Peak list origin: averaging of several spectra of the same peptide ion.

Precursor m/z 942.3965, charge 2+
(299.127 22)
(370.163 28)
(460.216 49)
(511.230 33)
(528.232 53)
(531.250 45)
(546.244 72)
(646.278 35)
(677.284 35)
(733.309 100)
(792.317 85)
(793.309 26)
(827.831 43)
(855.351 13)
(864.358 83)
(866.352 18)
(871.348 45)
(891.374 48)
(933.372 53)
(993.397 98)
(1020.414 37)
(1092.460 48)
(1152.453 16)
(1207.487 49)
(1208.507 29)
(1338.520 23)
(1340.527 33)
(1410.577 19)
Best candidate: AASSASAMDVEMSDAGNNR
Posterior probability: 0.99
Monoisotopic mass: 1882.7785 Da | Matched intensity: 89% | Bond coverage: 11 of 18 | Stretches of unproven order: S4-A7, G16-R19
Labelled peaks: 299.127 is b_4-H2O, 370.163 is b_5-H2O, 460.216 is y_4, 528.232 is b_7-H2O, 531.250 is y_5, 546.244 is b_7, 646.278 is y_6, 677.284 is b_8, 733.309 is y_7, 792.317 is b_9, 793.309 is b_9 13C, 827.831 is y_16²⁺, 864.358 is y_8, 871.348 is y_17²⁺, 891.374 is b_10, 933.372 is parent-H2O²⁺, 993.397 is y_9, 1020.414 is b_11, 1092.460 is y_10, 1207.487 is y_11, 1208.507 is y_11 13C, 1338.520 is y_12

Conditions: This one is from Zea mays. The method of fragmentation was CID.